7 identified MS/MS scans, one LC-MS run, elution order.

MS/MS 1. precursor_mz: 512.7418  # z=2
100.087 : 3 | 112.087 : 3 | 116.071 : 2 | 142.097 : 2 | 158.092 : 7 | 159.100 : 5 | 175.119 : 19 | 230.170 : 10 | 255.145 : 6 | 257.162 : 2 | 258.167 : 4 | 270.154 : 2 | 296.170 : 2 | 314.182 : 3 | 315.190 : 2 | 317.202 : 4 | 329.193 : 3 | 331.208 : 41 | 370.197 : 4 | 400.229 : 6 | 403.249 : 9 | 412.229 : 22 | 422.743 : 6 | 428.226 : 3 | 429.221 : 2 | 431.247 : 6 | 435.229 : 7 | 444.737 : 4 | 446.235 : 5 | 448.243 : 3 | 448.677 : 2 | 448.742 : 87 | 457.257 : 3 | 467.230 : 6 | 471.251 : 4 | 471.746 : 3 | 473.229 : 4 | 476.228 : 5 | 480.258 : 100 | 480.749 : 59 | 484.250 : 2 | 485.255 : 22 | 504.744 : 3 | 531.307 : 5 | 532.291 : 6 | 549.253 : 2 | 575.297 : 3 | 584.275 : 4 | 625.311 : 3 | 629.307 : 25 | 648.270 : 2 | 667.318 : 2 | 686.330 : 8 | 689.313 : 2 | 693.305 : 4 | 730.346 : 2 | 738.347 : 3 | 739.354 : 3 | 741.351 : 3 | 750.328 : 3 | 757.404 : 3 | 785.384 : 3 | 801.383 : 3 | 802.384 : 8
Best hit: (+229.16)-M(+15.99)GDM(+15.99)GPR, strong
Chemical formula: C37[13C]4H70N11[15N]O14S2; Calculated monoisotopic mass: 1023.4680 Da; Error: +1.0 ppm; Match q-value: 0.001; Protein: Paraspeckle component 1 (PSPC1, Q5ZK88); Neutral mass: 1023.469 Da
Assignments:
100.087 : 3 "unassigned" | 112.087 : 3 "Imm-R-NH3" | 116.071 : 2 "unassigned" | 142.097 : 2 "unassigned" | 158.092 : 7 "y1-NH3+" | 159.100 : 5 "unassigned" | 175.119 : 19 "y1+" | 230.170 : 10 "whole tag" | 255.145 : 6 "y2-NH3+" | 257.162 : 2 "unassigned" | 258.167 : 4 "unassigned" | 270.154 : 2 "unassigned" | 296.170 : 2 "unassigned" | 314.182 : 3 "unassigned" | 315.190 : 2 "unassigned" | 317.202 : 4 "unassigned" | 329.193 : 3 "y3+" | 331.208 : 41 "unassigned" | 370.197 : 4 "unassigned" | 400.229 : 6 "unassigned" | 403.249 : 9 "unassigned" | 412.229 : 22 "y4-CH4SO+" | 422.743 : 6 "unassigned" | 428.226 : 3 "unassigned" | 429.221 : 2 "unassigned" | 431.247 : 6 "unassigned" | 435.229 : 7 "unassigned" | 444.737 : 4 "unassigned" | 446.235 : 5 "unassigned" | 448.243 : 3 "unassigned" | 448.677 : 2 "unassigned" | 448.742 : 87 "unassigned" | 457.257 : 3 "unassigned" | 467.230 : 6 "unassigned" | 471.251 : 4 "unassigned" | 471.746 : 3 "unassigned" | 473.229 : 4 "unassigned" | 476.228 : 5 "y4+" | 480.258 : 100 "unassigned" | 480.749 : 59 "unassigned" | 484.250 : 2 "unassigned" | 485.255 : 22 "b3-CH4SO+" | 504.744 : 3 "unassigned" | 531.307 : 5 "unassigned" | 532.291 : 6 "unassigned" | 549.253 : 2 "b3+" | 575.297 : 3 "unassigned" | 584.275 : 4 "y6-CH4SO+" | 625.311 : 3 "unassigned" | 629.307 : 25 "unassigned" | 648.270 : 2 "y6+" | 667.318 : 2 "unassigned" | 686.330 : 8 "unassigned" | 689.313 : 2 "b5-CH4SO+" | 693.305 : 4 "unassigned" | 730.346 : 2 "unassigned" | 738.347 : 3 "unassigned" | 739.354 : 3 "unassigned" | 741.351 : 3 "unassigned" | 750.328 : 3 "unassigned" | 757.404 : 3 "unassigned" | 785.384 : 3 "unassigned" | 801.383 : 3 "unassigned" | 802.384 : 8 "unassigned"

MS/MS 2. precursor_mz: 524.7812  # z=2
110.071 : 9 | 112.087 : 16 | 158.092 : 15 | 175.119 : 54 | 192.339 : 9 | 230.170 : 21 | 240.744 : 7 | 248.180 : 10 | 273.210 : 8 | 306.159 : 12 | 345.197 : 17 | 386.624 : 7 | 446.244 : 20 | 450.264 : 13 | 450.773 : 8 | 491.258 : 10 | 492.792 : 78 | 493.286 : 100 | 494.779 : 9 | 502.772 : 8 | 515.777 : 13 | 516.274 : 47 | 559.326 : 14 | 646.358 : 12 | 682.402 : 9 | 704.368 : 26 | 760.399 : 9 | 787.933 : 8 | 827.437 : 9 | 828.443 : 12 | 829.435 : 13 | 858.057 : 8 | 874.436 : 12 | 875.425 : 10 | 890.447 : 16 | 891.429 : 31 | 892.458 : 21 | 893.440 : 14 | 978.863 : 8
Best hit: (+229.16)-DTISNNR, very strong
Chemical formula: C39[13C]4H74N13[15N]O16; Calculated monoisotopic mass: 1047.5512 Da; Error: -3.2 ppm; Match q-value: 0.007; Protein: E3 ubiquitin-protein ligase (TRIP12, A0A8V0ZV74); Neutral mass: 1047.548 Da
Assignments:
110.071 : 9 "unassigned" | 112.087 : 16 "Imm-R-NH3" | 158.092 : 15 "y1-NH3+" | 175.119 : 54 "y1+" | 192.339 : 9 "unassigned" | 230.170 : 21 "whole tag" | 240.744 : 7 "unassigned" | 248.180 : 10 "unassigned" | 273.210 : 8 "unassigned" | 306.159 : 12 "unassigned" | 345.197 : 17 "b1+" | 386.624 : 7 "unassigned" | 446.244 : 20 "b2+" | 450.264 : 13 "unassigned" | 450.773 : 8 "unassigned" | 491.258 : 10 "unassigned" | 492.792 : 78 "unassigned" | 493.286 : 100 "unassigned" | 494.779 : 9 "unassigned" | 502.772 : 8 "unassigned" | 515.777 : 13 "prec-H2O++" | 516.274 : 47 "prec-NH3++" | 559.326 : 14 "b3+" | 646.358 : 12 "b4+" | 682.402 : 9 "unassigned" | 704.368 : 26 "y6+" | 760.399 : 9 "b5+" | 787.933 : 8 "unassigned" | 827.437 : 9 "unassigned" | 828.443 : 12 "unassigned" | 829.435 : 13 "unassigned" | 858.057 : 8 "unassigned" | 874.436 : 12 "b6+" | 875.425 : 10 "unassigned" | 890.447 : 16 "unassigned" | 891.429 : 31 "unassigned" | 892.458 : 21 "unassigned" | 893.440 : 14 "unassigned" | 978.863 : 8 "unassigned"

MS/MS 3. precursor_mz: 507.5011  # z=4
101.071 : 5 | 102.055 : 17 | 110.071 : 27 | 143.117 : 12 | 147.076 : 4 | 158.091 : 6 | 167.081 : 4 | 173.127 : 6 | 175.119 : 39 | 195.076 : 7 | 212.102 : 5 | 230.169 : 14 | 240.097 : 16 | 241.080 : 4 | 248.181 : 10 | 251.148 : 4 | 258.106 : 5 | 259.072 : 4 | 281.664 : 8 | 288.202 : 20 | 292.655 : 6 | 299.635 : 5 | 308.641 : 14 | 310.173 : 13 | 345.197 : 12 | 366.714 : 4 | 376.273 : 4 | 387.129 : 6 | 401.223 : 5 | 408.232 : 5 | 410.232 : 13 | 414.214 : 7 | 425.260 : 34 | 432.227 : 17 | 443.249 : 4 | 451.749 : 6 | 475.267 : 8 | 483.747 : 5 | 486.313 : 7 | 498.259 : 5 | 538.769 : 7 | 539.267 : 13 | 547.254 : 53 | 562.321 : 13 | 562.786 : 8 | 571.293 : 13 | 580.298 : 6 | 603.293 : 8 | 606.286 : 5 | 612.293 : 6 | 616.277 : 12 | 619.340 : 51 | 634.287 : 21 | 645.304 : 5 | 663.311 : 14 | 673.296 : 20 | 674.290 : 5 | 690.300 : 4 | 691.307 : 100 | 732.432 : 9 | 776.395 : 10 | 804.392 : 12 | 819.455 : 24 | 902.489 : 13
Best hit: (+229.16)-DSDSGLEQM(+15.99)SIGHHIR, very strong
Chemical formula: C80[13C]4H136N25[15N]O30S; Calculated monoisotopic mass: 2025.9741 Da; Error: +0.6 ppm; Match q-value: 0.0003; Neutral mass: 2025.975 Da
Assignments:
101.071 : 5 "Imm-Q" | 102.055 : 17 "Imm-E" | 110.071 : 27 "Imm-H" | 143.117 : 12 "unassigned" | 147.076 : 4 "unassigned" | 158.091 : 6 "y1-NH3+" | 167.081 : 4 "unassigned" | 173.127 : 6 "unassigned" | 175.119 : 39 "y1+" | 195.076 : 7 "unassigned" | 212.102 : 5 "unassigned" | 230.169 : 14 "whole tag" | 240.097 : 16 "int EQ-H2O" | 241.080 : 4 "unassigned" | 248.181 : 10 "unassigned" | 251.148 : 4 "int HI" | 258.106 : 5 "int EQ" | 259.072 : 4 "unassigned" | 281.664 : 8 "y4++" | 288.202 : 20 "y2+" | 292.655 : 6 "unassigned" | 299.635 : 5 "unassigned" | 308.641 : 14 "unassigned" | 310.173 : 13 "y5++" | 345.197 : 12 "b1+" | 366.714 : 4 "y6++" | 376.273 : 4 "unassigned" | 387.129 : 6 "unassigned" | 401.223 : 5 "y7-H2O++" | 408.232 : 5 "y3-NH3+" | 410.232 : 13 "y7++" | 414.214 : 7 "b2-H2O+" | 425.260 : 34 "y3+" | 432.227 : 17 "b2+" | 443.249 : 4 "unassigned" | 451.749 : 6 "y8-CH4SO++" | 475.267 : 8 "unassigned" | 483.747 : 5 "y8++" | 486.313 : 7 "unassigned" | 498.259 : 5 "unassigned" | 538.769 : 7 "y9-H2O++" | 539.267 : 13 "y9-NH3++" | 547.254 : 53 "b3+" | 562.321 : 13 "y4+" | 562.786 : 8 "unassigned" | 571.293 : 13 "unassigned" | 580.298 : 6 "y10-CH4SO++" | 603.293 : 8 "y10-H2O++" | 606.286 : 5 "unassigned" | 612.293 : 6 "y10++" | 616.277 : 12 "b4-H2O+" | 619.340 : 51 "y5+" | 634.287 : 21 "b4+" | 645.304 : 5 "unassigned" | 663.311 : 14 "a5+" | 673.296 : 20 "b5-H2O+" | 674.290 : 5 "unassigned" | 690.300 : 4 "unassigned" | 691.307 : 100 "b5+" | 732.432 : 9 "y6+" | 776.395 : 10 "a6+" | 804.392 : 12 "b6+" | 819.455 : 24 "y7+" | 902.489 : 13 "y8-CH4SO+"

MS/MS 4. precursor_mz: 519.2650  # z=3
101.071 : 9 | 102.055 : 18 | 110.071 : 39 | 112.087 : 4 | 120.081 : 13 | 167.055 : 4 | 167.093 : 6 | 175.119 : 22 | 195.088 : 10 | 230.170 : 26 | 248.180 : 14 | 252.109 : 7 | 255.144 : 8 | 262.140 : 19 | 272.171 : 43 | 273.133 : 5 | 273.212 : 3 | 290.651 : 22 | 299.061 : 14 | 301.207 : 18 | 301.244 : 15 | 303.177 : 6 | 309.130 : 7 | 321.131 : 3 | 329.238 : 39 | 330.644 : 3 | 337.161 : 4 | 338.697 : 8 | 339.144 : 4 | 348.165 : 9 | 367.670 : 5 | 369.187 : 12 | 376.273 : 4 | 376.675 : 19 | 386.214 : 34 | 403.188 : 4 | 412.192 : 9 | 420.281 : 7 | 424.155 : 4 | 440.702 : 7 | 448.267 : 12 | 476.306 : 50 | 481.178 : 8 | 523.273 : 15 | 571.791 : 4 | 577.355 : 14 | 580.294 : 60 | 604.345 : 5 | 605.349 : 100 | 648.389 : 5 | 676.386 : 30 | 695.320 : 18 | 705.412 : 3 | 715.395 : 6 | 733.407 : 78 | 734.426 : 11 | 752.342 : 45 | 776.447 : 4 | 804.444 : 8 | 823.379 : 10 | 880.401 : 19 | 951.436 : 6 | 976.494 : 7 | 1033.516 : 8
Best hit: (+229.16)-VFEAGAGDGHNPR, very strong
Chemical formula: C64[13C]4H103N20[15N]O21; Calculated monoisotopic mass: 1554.7742 Da; Error: -0.7 ppm; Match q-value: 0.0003; Protein: Leucine--tRNA ligase, cytoplasmic (LARS, A0A8V0Z3U7); Neutral mass: 1554.773 Da
Assignments:
101.071 : 9 "unassigned" | 102.055 : 18 "Imm-E" | 110.071 : 39 "Imm-H" | 112.087 : 4 "Imm-R-NH3" | 120.081 : 13 "Imm-F" | 167.055 : 4 "unassigned" | 167.093 : 6 "int GH-CO" | 175.119 : 22 "y1+" | 195.088 : 10 "int GH" | 230.170 : 26 "whole tag" | 248.180 : 14 "unassigned" | 252.109 : 7 "int HN" | 255.144 : 8 "y2-NH3+" | 262.140 : 19 "y4++" | 272.171 : 43 "y2+" | 273.133 : 5 "unassigned" | 273.212 : 3 "unassigned" | 290.651 : 22 "y5++" | 299.061 : 14 "unassigned" | 301.207 : 18 "unassigned" | 301.244 : 15 "a1+" | 303.177 : 6 "unassigned" | 309.130 : 7 "int GHN" | 321.131 : 3 "unassigned" | 329.238 : 39 "b1+" | 330.644 : 3 "unassigned" | 337.161 : 4 "unassigned" | 338.697 : 8 "unassigned" | 339.144 : 4 "unassigned" | 348.165 : 9 "y6++" | 367.670 : 5 "y7-H2O++" | 369.187 : 12 "y3-NH3+" | 376.273 : 4 "unassigned" | 376.675 : 19 "y7++" | 386.214 : 34 "y3+" | 403.188 : 4 "y8-H2O++" | 412.192 : 9 "y8++" | 420.281 : 7 "unassigned" | 424.155 : 4 "int DGHN" | 440.702 : 7 "y9++" | 448.267 : 12 "unassigned" | 476.306 : 50 "b2+" | 481.178 : 8 "unassigned" | 523.273 : 15 "y4+" | 571.791 : 4 "unassigned" | 577.355 : 14 "a3+" | 580.294 : 60 "y5+" | 604.345 : 5 "unassigned" | 605.349 : 100 "b3+" | 648.389 : 5 "a4+" | 676.386 : 30 "b4+" | 695.320 : 18 "y6+" | 705.412 : 3 "a5+" | 715.395 : 6 "b5-H2O+" | 733.407 : 78 "b5+" | 734.426 : 11 "unassigned" | 752.342 : 45 "y7+" | 776.447 : 4 "a6+" | 804.444 : 8 "b6+" | 823.379 : 10 "y8+" | 880.401 : 19 "y9+" | 951.436 : 6 "y10+" | 976.494 : 7 "b8+" | 1033.516 : 8 "b9+"

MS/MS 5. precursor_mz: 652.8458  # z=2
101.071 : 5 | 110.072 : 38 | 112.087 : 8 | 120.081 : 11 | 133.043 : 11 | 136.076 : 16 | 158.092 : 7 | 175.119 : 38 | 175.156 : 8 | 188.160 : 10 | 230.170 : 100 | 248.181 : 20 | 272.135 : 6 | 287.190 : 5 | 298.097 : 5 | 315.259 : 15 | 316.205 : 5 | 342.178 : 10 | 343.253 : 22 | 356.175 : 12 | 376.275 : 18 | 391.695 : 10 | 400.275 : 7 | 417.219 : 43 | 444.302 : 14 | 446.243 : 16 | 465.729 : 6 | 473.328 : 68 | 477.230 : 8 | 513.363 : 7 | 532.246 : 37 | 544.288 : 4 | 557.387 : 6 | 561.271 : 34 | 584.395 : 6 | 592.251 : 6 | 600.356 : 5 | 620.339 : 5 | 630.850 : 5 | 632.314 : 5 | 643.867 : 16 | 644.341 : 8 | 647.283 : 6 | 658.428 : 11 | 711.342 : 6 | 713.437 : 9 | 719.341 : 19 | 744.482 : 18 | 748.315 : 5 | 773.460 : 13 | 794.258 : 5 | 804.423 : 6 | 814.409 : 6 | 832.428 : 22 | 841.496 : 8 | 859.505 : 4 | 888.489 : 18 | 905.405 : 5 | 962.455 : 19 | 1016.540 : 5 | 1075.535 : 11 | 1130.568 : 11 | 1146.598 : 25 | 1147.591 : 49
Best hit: (+229.16)-GLLAEQC(+57.02)ER, strong
Chemical formula: C51[13C]4H94N15[15N]O18S; Calculated monoisotopic mass: 1303.6757 Da; Error: +1.0 ppm; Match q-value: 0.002; Protein: Tyrosine--tRNA ligase (YARS2, A0A8V0YBV3); Neutral mass: 1303.677 Da
Assignments:
101.071 : 5 "Imm-Q" | 110.072 : 38 "unassigned" | 112.087 : 8 "Imm-R-NH3" | 120.081 : 11 "unassigned" | 133.043 : 11 "Imm-C(cam)" | 136.076 : 16 "unassigned" | 158.092 : 7 "y1-NH3+" | 175.119 : 38 "y1+" | 175.156 : 8 "unassigned" | 188.160 : 10 "unassigned" | 230.170 : 100 "whole tag" | 248.181 : 20 "unassigned" | 272.135 : 6 "unassigned" | 287.190 : 5 "b1+" | 298.097 : 5 "unassigned" | 315.259 : 15 "unassigned" | 316.205 : 5 "unassigned" | 342.178 : 10 "unassigned" | 343.253 : 22 "unassigned" | 356.175 : 12 "unassigned" | 376.275 : 18 "unassigned" | 391.695 : 10 "unassigned" | 400.275 : 7 "b2+" | 417.219 : 43 "unassigned" | 444.302 : 14 "unassigned" | 446.243 : 16 "unassigned" | 465.729 : 6 "unassigned" | 473.328 : 68 "unassigned" | 477.230 : 8 "unassigned" | 513.363 : 7 "b3+" | 532.246 : 37 "unassigned" | 544.288 : 4 "unassigned" | 557.387 : 6 "unassigned" | 561.271 : 34 "unassigned" | 584.395 : 6 "b4+" | 592.251 : 6 "y4+" | 600.356 : 5 "unassigned" | 620.339 : 5 "unassigned" | 630.850 : 5 "unassigned" | 632.314 : 5 "unassigned" | 643.867 : 16 "unassigned" | 644.341 : 8 "unassigned" | 647.283 : 6 "unassigned" | 658.428 : 11 "unassigned" | 711.342 : 6 "unassigned" | 713.437 : 9 "b5+" | 719.341 : 19 "unassigned" | 744.482 : 18 "unassigned" | 748.315 : 5 "unassigned" | 773.460 : 13 "unassigned" | 794.258 : 5 "unassigned" | 804.423 : 6 "unassigned" | 814.409 : 6 "unassigned" | 832.428 : 22 "unassigned" | 841.496 : 8 "b6+" | 859.505 : 4 "unassigned" | 888.489 : 18 "unassigned" | 905.405 : 5 "y7+" | 962.455 : 19 "unassigned" | 1016.540 : 5 "unassigned" | 1075.535 : 11 "unassigned" | 1130.568 : 11 "b8+" | 1146.598 : 25 "unassigned" | 1147.591 : 49 "unassigned"

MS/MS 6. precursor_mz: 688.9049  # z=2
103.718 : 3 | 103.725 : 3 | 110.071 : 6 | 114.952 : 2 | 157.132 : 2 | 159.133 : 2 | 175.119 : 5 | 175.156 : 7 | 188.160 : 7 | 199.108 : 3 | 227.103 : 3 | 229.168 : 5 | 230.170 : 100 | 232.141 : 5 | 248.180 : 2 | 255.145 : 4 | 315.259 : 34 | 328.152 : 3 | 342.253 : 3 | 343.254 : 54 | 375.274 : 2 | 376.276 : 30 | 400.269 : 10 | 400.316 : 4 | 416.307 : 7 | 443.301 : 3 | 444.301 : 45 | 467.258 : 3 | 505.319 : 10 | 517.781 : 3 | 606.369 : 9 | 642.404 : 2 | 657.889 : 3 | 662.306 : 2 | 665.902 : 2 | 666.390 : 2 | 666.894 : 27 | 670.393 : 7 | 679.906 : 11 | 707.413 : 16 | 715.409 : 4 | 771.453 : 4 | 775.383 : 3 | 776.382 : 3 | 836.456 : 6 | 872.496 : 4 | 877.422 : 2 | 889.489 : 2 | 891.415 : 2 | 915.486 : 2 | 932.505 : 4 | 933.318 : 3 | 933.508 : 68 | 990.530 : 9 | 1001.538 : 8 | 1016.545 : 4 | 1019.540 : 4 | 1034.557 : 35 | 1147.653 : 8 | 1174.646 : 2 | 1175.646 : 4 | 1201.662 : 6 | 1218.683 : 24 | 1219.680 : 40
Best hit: (+229.16)-ITPETTEK(+229.16), very strong
Chemical formula: C55[13C]8H107N11[15N]2O20; Calculated monoisotopic mass: 1375.7964 Da; Error: -0.9 ppm; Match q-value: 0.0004; Protein: Counting factor associated protein D (LOC100857883, A0A8V0YZ64); Neutral mass: 1375.795 Da
Assignments:
103.718 : 3 "unassigned" | 103.725 : 3 "unassigned" | 110.071 : 6 "unassigned" | 114.952 : 2 "unassigned" | 157.132 : 2 "unassigned" | 159.133 : 2 "unassigned" | 175.119 : 5 "unassigned" | 175.156 : 7 "unassigned" | 188.160 : 7 "unassigned" | 199.108 : 3 "int TP" | 227.103 : 3 "int PE" | 229.168 : 5 "unassigned" | 230.170 : 100 "whole tag" | 232.141 : 5 "unassigned" | 248.180 : 2 "unassigned" | 255.145 : 4 "unassigned" | 315.259 : 34 "a1+" | 328.152 : 3 "int TPE" | 342.253 : 3 "unassigned" | 343.254 : 54 "b1+" | 375.274 : 2 "unassigned" | 376.276 : 30 "y1+" | 400.269 : 10 "unassigned" | 400.316 : 4 "unassigned" | 416.307 : 7 "a2+" | 443.301 : 3 "unassigned" | 444.301 : 45 "b2+" | 467.258 : 3 "y6++" | 505.319 : 10 "y2+" | 517.781 : 3 "y7++" | 606.369 : 9 "y3+" | 642.404 : 2 "a4+" | 657.889 : 3 "unassigned" | 662.306 : 2 "unassigned" | 665.902 : 2 "unassigned" | 666.390 : 2 "unassigned" | 666.894 : 27 "unassigned" | 670.393 : 7 "b4+" | 679.906 : 11 "prec-H2O++" | 707.413 : 16 "y4+" | 715.409 : 4 "unassigned" | 771.453 : 4 "b5+" | 775.383 : 3 "unassigned" | 776.382 : 3 "unassigned" | 836.456 : 6 "y5+" | 872.496 : 4 "b6+" | 877.422 : 2 "unassigned" | 889.489 : 2 "unassigned" | 891.415 : 2 "unassigned" | 915.486 : 2 "unassigned" | 932.505 : 4 "unassigned" | 933.318 : 3 "unassigned" | 933.508 : 68 "y6+" | 990.530 : 9 "unassigned" | 1001.538 : 8 "b7+" | 1016.545 : 4 "y7-H2O+" | 1019.540 : 4 "unassigned" | 1034.557 : 35 "y7+" | 1147.653 : 8 "unassigned" | 1174.646 : 2 "unassigned" | 1175.646 : 4 "unassigned" | 1201.662 : 6 "unassigned" | 1218.683 : 24 "unassigned" | 1219.680 : 40 "unassigned"

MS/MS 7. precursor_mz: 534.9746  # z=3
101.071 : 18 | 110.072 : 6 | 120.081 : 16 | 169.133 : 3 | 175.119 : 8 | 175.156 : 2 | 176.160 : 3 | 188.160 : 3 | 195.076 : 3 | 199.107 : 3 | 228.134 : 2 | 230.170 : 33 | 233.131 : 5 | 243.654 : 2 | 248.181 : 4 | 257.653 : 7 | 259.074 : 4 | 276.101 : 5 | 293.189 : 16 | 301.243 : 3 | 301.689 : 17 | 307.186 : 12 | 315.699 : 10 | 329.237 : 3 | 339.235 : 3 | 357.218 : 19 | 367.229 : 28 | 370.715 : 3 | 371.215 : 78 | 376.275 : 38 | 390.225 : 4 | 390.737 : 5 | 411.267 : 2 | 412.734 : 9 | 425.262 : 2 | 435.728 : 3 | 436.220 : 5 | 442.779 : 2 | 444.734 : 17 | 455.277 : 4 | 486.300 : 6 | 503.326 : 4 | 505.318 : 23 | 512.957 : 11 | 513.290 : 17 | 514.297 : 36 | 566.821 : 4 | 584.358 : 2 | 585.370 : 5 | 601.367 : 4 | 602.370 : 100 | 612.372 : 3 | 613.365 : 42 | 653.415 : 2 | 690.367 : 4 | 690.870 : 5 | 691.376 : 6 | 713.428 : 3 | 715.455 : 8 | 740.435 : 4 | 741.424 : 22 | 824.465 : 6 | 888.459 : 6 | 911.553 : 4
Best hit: (+229.16)-HFVQM(+15.99)LPEK(+229.16), very strong
Chemical formula: C68[13C]8H121N15[15N]2O18S; Calculated monoisotopic mass: 1601.9005 Da; Error: +0.9 ppm; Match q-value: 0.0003; Protein: Destrin, actin depolymerizing factor (DSTN, A0A8V0Z8Y2); Neutral mass: 1601.902 Da
Assignments:
101.071 : 18 "Imm-Q" | 110.072 : 6 "Imm-H" | 120.081 : 16 "Imm-F" | 169.133 : 3 "unassigned" | 175.119 : 8 "unassigned" | 175.156 : 2 "unassigned" | 176.160 : 3 "unassigned" | 188.160 : 3 "unassigned" | 195.076 : 3 "unassigned" | 199.107 : 3 "unassigned" | 228.134 : 2 "int VQ" | 230.170 : 33 "whole tag" | 233.131 : 5 "unassigned" | 243.654 : 2 "unassigned" | 248.181 : 4 "unassigned" | 257.653 : 7 "b2++" | 259.074 : 4 "unassigned" | 276.101 : 5 "int QM(+15.99)" | 293.189 : 16 "unassigned" | 301.243 : 3 "unassigned" | 301.689 : 17 "y3++" | 307.186 : 12 "b3++" | 315.699 : 10 "unassigned" | 329.237 : 3 "unassigned" | 339.235 : 3 "a1+" | 357.218 : 19 "unassigned" | 367.229 : 28 "b1+" | 370.715 : 3 "unassigned" | 371.215 : 78 "b4++" | 376.275 : 38 "y1+" | 390.225 : 4 "unassigned" | 390.737 : 5 "unassigned" | 411.267 : 2 "unassigned" | 412.734 : 9 "unassigned" | 425.262 : 2 "unassigned" | 435.728 : 3 "b5-H2O++" | 436.220 : 5 "b5-NH3++" | 442.779 : 2 "unassigned" | 444.734 : 17 "b5++" | 455.277 : 4 "unassigned" | 486.300 : 6 "a2+" | 503.326 : 4 "unassigned" | 505.318 : 23 "y2+" | 512.957 : 11 "unassigned" | 513.290 : 17 "unassigned" | 514.297 : 36 "b2+" | 566.821 : 4 "unassigned" | 584.358 : 2 "y3-H2O+" | 585.370 : 5 "a3+" | 601.367 : 4 "unassigned" | 602.370 : 100 "y3+" | 612.372 : 3 "unassigned" | 613.365 : 42 "b3+" | 653.415 : 2 "unassigned" | 690.367 : 4 "unassigned" | 690.870 : 5 "unassigned" | 691.376 : 6 "unassigned" | 713.428 : 3 "a4+" | 715.455 : 8 "y4+" | 740.435 : 4 "unassigned" | 741.424 : 22 "b4+" | 824.465 : 6 "b5-CH4SO+" | 888.459 : 6 "b5+" | 911.553 : 4 "unassigned"

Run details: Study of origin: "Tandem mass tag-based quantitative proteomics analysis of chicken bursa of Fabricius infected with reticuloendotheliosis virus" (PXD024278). The sample is from Gallus gallus. The sample: strain: specific-pathogen-free chicken; material: bursa of Fabricius; fraction: 5. The peptides result from digestion with trypsin. Acquisition details: instrument Q Exactive Plus, fragmentation HCD.